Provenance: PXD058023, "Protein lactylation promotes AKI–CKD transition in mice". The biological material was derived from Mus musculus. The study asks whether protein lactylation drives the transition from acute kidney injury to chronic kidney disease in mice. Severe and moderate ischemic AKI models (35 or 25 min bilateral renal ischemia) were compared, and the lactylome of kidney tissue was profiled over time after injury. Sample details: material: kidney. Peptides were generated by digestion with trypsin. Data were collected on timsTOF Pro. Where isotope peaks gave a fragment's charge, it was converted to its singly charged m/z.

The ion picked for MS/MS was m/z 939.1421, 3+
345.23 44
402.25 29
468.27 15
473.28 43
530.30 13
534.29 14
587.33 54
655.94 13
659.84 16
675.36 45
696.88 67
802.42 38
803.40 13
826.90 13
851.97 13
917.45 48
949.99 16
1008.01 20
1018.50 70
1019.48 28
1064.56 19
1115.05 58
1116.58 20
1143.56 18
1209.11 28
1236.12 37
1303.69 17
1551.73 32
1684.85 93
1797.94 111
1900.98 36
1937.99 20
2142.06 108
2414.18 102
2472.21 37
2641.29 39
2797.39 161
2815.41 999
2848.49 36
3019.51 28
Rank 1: EEIHK(hib)DLLVTGAYEITDQSGGAGGLR
Confidence: toss-up
Measured neutral mass: 2814.404 Da
Marked peaks: y(3)+ (345.23), y(4)+ (402.25), y(5)+ (473.28), y(6)+ (530.30), y(7)+ (587.33), y(9)+ (802.42), y(10)+ (917.45), y(11)+ (1018.50), y(16)+ (1551.73), y(17)++ (826.90), b(8)+ (1064.56), b(12)++ (696.88), b(14)+ (1684.85), b(15)+ (1797.94), b(16)++ (949.99), b(18)+ (2142.06), b(19)++ (1115.05), b(20)++ (1143.56), b(22)+ (2414.18), b(23)++ (1236.12), b(25)+ (2641.29), b(11)-H2O+ (1303.69), precursor+ (2815.41)